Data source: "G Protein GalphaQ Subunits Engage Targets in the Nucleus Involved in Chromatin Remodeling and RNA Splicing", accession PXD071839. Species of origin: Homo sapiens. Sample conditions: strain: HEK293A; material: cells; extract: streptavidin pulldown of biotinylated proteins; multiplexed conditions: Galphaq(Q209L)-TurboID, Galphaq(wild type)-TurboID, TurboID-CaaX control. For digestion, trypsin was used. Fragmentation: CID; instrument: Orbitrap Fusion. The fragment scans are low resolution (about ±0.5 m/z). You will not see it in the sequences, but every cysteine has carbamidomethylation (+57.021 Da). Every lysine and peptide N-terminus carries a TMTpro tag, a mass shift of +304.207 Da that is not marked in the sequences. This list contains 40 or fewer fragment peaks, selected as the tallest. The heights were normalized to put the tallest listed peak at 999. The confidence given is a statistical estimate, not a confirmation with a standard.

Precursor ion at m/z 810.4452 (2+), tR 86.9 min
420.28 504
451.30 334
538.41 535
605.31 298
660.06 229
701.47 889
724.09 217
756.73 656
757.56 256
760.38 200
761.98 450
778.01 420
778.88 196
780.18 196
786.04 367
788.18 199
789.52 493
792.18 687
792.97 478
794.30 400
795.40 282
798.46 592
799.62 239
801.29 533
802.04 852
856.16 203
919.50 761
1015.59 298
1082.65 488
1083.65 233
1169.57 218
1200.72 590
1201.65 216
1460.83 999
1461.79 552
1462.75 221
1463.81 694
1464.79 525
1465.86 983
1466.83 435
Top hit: DNASNIYSK
Conf.: high
Not ruled out: none
Modified residues: only the fixed ones
Formula: C58[13C]14H116N14[15N]4O23
Theoretical neutral mass: 1618.8812 Da
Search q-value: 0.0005
Source protein: Golgin subfamily A member 5 (GOLGA5, Q8TBA6)
Location: 30-38
Organism: Homo sapiens
Neutral mass: 1618.876 Da
Order not shown by the fragments: N2-A3, S4-I6
Annotation: [(420.28, "b1"), (451.30, "y1"), (538.41, "y2"), (605.31, "b3"), (701.47, "y3"), (801.29, "precursor-H2O++"), (919.50, "b6"), (1015.59, "y6"), (1082.65, "b7"), (1083.65, "b7 isotope"), (1169.57, "b8"), (1200.72, "y8"), (1201.65, "y8 isotope")]